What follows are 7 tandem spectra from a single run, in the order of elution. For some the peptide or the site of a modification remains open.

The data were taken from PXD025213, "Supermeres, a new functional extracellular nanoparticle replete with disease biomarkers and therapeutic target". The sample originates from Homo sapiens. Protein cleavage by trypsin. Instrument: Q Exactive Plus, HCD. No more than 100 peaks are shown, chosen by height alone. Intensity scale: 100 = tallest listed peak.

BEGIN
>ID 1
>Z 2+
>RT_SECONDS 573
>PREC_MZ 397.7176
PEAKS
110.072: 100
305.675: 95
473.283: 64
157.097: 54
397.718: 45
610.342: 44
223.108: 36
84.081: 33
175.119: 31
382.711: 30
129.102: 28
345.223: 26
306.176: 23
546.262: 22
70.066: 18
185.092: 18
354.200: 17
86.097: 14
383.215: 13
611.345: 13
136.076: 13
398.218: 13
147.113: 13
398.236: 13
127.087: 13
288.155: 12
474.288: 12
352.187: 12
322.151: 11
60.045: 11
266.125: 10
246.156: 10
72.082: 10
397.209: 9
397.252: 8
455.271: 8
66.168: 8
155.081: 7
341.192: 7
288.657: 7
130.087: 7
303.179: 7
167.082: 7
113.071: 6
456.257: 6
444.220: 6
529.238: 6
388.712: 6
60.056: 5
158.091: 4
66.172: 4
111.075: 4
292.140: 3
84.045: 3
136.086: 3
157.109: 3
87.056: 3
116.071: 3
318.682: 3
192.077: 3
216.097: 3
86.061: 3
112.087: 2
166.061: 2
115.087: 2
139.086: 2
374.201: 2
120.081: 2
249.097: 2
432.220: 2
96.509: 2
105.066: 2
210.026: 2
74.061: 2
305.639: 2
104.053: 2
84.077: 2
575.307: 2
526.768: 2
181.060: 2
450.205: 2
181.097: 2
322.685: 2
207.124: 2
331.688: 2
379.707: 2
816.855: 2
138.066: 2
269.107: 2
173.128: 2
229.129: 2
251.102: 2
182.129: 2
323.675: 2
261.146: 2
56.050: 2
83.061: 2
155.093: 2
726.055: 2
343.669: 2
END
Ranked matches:
1. [Delta:H(2)C(2)]-SAHQVAR (strong, 85%)
Intensity explained: 58%
Peak assignments: y1 175.12, y2 246.16, y3 345.22, y4 473.28, y5 610.34, y5^2 305.68, y6^2 341.19, b2 185.09, b3 322.15, b4 450.21, y1-H2O 157.11, y1-NH3 158.09, y2-NH3 229.13, y4-H2O 455.27, y4-NH3 456.26, b2-H2O 167.08, a1 86.06, a2 157.10, precursor-H2O^2 388.71, precursor^2 397.72, int(HQ) 266.13, Imm-S 60.05, Imm-V 72.08, Imm-Q-NH3 84.05, Imm-H 110.07, Imm-R-NH3 112.09, Imm-H 13C 111.08, y5^2 13C 306.18, precursor^2 13C 398.22, y4 13C 474.29, y5 13C 611.35

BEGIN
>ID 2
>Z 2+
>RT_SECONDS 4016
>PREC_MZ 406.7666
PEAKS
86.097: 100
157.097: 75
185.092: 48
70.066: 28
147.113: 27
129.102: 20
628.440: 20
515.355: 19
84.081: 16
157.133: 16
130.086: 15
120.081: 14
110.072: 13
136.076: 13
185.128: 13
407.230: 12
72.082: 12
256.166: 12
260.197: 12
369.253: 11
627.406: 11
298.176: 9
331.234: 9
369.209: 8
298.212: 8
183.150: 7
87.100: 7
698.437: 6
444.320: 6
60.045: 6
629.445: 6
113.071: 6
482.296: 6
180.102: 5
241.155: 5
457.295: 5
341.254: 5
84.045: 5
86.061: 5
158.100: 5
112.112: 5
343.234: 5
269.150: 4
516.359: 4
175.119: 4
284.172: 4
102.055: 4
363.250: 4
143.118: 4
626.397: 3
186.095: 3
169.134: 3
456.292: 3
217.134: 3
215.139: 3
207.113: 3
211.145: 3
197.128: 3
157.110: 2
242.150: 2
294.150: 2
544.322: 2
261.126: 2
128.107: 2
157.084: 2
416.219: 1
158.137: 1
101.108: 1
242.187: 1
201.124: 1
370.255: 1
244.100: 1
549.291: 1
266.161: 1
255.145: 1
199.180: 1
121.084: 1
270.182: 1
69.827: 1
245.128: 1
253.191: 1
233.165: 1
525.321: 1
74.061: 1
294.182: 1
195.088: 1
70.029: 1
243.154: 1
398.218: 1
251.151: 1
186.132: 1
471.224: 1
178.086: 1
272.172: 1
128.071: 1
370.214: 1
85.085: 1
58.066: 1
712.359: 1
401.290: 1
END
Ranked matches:
1. [Delta:H(2)C(2)]-SALALAIK (moderate, 80%)
Peak assignments: y1 147.11, y2 260.20, y3 331.23, y4 444.32, y5 515.36, y6 628.44, b2 185.09, b3 298.18, b4 369.21, b5 482.30, y1-H2O 129.10, y1-NH3 130.09, y2-H2O 242.19, a1 86.06, a2 157.10, a3 270.18, int(AL-CO) 157.13, int(AL) 185.13, int(ALA) 256.17, int(LAL) 298.21, Imm-S 60.05, Imm-K-NH3 84.08, Imm-L/I 86.10, Imm-K 101.11, Imm-K-NH3 13C 85.09, Imm-L/I 13C 87.10, a2 13C 158.10, int(AL-CO) 13C 158.14, b2 13C 186.10, int(AL) 13C 186.13, b4 13C 370.21, y5 13C 516.36, y6 13C 629.45

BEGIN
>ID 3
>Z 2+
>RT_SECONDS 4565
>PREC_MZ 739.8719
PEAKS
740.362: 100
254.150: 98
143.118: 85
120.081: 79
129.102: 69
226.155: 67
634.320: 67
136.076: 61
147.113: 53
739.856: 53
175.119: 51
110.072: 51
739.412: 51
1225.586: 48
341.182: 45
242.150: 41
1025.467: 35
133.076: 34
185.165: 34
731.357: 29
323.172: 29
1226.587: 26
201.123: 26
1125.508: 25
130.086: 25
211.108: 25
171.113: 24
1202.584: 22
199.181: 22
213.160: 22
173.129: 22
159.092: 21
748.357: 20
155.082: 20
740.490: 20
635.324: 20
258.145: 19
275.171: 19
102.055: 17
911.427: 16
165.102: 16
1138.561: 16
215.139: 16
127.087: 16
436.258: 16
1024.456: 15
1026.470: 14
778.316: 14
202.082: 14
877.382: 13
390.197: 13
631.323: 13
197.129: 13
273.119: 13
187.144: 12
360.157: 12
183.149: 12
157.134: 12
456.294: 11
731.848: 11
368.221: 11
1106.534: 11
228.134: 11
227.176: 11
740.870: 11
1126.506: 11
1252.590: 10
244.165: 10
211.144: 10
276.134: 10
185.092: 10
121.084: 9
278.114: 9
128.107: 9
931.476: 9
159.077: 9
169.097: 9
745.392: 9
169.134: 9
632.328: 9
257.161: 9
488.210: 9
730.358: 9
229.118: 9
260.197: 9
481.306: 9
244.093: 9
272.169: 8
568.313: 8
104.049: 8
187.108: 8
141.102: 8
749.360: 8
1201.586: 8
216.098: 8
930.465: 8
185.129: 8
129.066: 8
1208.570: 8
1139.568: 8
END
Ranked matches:
1. [Delta:H(2)C(2)]-VQSINYNPFDQK (strong, 90%)
Intensity explained: 47%
Peak assignments: y1 147.11, y2 275.17, y3 390.20, y5 634.32, y6 748.36, y7 911.43, y8 1025.47, y9 1138.56, y10 1225.59, b2 254.15, b3 341.18, b5 568.31, y1-H2O 129.10, y1-NH3 130.09, y2-H2O 257.16, y2-NH3 258.15, y6-H2O 730.36, y10-NH3 1208.57, b3-H2O 323.17, b4-H2O 436.26, a2 226.16, precursor-NH3^2 731.36, int(SI-CO) 173.13, int(SI) 201.12, int(QS) 216.10, int(IN) 228.13, int(DQ) 244.09, int(NY) 278.11, int(PFD) 360.16, Imm-F 120.08, Imm-Y 136.08, Imm-F 13C 121.08, y5 13C 635.32, y6 13C 749.36, y8 13C 1026.47, y9 13C 1139.57, y10 13C 1226.59

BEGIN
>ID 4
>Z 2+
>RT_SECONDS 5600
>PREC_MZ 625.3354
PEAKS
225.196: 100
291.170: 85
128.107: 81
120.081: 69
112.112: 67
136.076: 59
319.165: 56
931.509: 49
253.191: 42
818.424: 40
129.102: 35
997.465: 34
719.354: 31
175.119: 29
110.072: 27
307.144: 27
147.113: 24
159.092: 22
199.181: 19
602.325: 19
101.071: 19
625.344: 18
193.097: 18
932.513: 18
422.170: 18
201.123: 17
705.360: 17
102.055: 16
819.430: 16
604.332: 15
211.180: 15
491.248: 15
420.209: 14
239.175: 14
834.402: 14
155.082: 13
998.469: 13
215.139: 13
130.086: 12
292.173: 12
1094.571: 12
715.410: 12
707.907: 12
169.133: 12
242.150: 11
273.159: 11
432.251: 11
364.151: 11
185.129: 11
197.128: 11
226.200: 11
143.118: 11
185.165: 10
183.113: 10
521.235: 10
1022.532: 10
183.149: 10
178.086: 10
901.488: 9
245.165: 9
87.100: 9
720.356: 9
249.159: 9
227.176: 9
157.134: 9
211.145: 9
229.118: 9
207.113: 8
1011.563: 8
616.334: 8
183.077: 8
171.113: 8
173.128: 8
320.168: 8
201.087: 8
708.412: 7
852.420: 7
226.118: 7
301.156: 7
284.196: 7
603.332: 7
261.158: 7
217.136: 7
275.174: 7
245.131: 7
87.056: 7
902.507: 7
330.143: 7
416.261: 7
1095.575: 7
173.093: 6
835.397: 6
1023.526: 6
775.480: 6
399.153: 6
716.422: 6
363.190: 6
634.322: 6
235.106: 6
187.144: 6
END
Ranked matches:
1. [Delta:H(2)C(2)]-LLYEALVDC[Carbamidomethyl]K (strong, 85%)
Intensity explained: 31%
Peak assignments: y1 147.11, y2 307.14, y3 422.17, y4 521.24, y5 634.32, y6 705.36, y7 834.40, y8 997.47, b2 253.19, b5 616.33, y1-H2O 129.10, y1-NH3 130.09, a1 112.11, a2 225.20, int(ALV) 284.20, int(YEA) 364.15, Imm-E 102.06, Imm-Y 136.08, a2 13C 226.20, y8 13C 998.47

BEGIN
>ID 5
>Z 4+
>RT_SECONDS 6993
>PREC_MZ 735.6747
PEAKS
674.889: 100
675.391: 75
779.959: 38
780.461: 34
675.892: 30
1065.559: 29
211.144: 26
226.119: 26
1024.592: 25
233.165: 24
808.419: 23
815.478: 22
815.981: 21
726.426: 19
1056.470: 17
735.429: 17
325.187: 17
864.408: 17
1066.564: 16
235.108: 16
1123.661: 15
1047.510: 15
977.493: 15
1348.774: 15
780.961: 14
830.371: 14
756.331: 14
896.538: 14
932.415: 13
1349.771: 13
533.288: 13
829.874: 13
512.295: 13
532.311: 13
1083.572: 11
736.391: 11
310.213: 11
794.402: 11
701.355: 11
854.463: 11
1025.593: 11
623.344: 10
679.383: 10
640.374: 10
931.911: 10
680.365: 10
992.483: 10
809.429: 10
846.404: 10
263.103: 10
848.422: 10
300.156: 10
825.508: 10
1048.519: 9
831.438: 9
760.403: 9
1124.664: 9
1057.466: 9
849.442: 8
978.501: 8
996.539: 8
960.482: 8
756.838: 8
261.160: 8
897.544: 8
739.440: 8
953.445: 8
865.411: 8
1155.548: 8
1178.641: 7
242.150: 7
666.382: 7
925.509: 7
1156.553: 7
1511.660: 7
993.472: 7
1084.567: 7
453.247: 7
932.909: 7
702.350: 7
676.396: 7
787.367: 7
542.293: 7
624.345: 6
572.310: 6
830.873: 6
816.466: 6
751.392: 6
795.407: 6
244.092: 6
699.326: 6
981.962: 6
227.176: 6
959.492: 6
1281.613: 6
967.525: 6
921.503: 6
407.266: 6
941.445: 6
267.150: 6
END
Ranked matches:
1. LGEIQVVDAASLLAPLPQVQAVTISHIR isolated at M+1 (very strong, 99%)
Intensity explained: 52%
Peak assignments: y4 512.30, y6 726.43, y7 825.51, y8 896.54, y9 1024.59, y10 1123.66, y12 1348.77, y12^2 674.89, y14^2 779.96, y15^2 815.48, b3 300.16, b6 640.37, b7 739.44, b8 854.46, b9 925.51, b10 996.54, b11 1083.57, y12-NH3^2 666.38, b6-NH3 623.34, b11-H2O 1065.56, b12-H2O 1178.64, precursor^4 735.43, int(PQV) 325.19, int(PQVQ) 453.25, b6-NH3 13C 624.35, y12^2 13C 675.39, y12^2 13C2 675.89, y12^2 13C3 676.40, y14^2 13C 780.46, y14^2 13C2 780.96, y15^2 13C 815.98, y8 13C 897.54, y9 13C 1025.59, b11-H2O 13C 1066.56, b11 13C 1084.57, y10 13C 1124.66, y12 13C 1349.77

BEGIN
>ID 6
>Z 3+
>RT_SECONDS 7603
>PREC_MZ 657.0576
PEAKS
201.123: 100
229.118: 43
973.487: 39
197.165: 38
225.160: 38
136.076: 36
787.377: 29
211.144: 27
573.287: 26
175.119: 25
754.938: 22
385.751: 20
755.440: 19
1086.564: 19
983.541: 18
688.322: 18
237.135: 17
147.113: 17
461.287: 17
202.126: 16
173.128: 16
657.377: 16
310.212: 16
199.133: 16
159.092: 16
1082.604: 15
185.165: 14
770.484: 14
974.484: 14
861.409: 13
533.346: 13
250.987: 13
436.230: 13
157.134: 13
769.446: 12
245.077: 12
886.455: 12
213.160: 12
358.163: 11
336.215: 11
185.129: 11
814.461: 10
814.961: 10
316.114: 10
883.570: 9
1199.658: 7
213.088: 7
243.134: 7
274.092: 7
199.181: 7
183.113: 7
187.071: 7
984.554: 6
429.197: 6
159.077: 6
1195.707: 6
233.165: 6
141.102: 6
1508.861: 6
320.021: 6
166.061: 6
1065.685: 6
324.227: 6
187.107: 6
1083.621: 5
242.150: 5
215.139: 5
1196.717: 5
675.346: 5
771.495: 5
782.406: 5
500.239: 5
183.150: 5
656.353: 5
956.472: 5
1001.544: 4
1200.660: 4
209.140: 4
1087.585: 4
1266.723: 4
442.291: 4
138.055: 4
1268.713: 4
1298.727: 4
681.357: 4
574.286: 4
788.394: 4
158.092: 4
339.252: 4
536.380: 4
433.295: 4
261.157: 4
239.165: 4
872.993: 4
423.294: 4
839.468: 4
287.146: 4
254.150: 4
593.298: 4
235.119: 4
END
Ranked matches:
1. [Delta:H(2)C(2)]-VVVHPLVLLSVVDHFNR (strong, 85%)
Intensity explained: 42%
Peak assignments: y1 175.12, y3 436.23, y4 573.29, y4^2 287.15, y5 688.32, y6 787.38, y7 886.46, y8 973.49, y9 1086.56, y10 1199.66, y11 1298.73, y13 1508.86, y13^2 754.94, y15^2 872.99, b2 225.16, b3 324.23, b4 461.29, b6^2 336.22, b7 770.48, b7^2 385.75, b8 883.57, b8^2 442.29, y1-NH3 158.09, y8-NH3 956.47, y14-H2O^2 814.46, b8-H2O^2 433.30, b10-H2O 1065.69, b10-H2O^2 533.35, a2 197.17, int(PLV) 310.21, int(PLVL) 423.29, int(PLVLL) 536.38, y4 13C 574.29, y13^2 13C 755.44, y14-H2O^2 13C 814.96, y8 13C 974.48, y10 13C 1200.66

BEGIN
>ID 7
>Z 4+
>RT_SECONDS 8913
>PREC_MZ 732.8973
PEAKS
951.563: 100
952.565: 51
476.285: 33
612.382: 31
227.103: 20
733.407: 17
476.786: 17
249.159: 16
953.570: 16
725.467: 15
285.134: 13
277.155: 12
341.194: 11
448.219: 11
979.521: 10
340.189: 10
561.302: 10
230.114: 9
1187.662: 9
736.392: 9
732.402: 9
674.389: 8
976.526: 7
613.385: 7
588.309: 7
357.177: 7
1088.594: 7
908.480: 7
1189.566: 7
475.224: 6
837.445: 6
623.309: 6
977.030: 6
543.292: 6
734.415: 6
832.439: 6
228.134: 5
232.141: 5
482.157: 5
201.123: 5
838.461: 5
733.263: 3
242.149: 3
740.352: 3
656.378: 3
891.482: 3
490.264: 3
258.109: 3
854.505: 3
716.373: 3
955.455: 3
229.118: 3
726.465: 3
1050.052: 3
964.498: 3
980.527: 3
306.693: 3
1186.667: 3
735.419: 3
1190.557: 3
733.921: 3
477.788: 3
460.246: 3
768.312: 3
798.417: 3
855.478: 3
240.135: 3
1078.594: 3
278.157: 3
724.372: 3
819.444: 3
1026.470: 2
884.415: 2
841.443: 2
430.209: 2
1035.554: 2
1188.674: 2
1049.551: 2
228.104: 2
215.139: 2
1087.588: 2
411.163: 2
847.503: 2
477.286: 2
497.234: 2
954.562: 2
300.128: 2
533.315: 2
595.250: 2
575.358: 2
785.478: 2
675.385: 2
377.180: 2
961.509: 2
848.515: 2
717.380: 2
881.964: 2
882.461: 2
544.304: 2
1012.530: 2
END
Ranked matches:
1. TGAFALLYAAVQEVEAGN[Deamidated]GIPELPQLVR isolated at M+1 (moderate, 75%)
2. TGAFALLYAAVQEVEAGNGIPELPQLVR isolated at M+2 (very weak, 10%)
Peak assignments for the first candidate: y5 612.38, y5^2 306.69, y6 725.47, y7 854.51, y8 951.56, y8^2 476.29, b3 230.11, b4 377.18, b5 448.22, b6 561.30, b7 674.39, b8 837.45, b9 908.48, b10 979.52, b11 1078.59, b5-H2O 430.21, b6-H2O 543.29, b7-H2O 656.38, b8-H2O 819.44, b10-H2O 961.51, precursor^3 976.53, int(EV-CO) 201.12, int(PE) 227.10, int(VQ) 228.13, int(EV) 229.12, int(QL) 242.15, int(LY-CO) 249.16, int(QE) 258.11, int(LY) 277.16, int(IPE) 340.19, int(VQE) 357.18, int(PE) 13C 228.10, int(LY) 13C 278.16, y8^2 13C 476.79, y8^2 13C2 477.29, y8^2 13C3 477.79, y5 13C 613.39, y6 13C 726.47, y8 13C 952.57, y8 13C2 953.57, b10 13C 980.53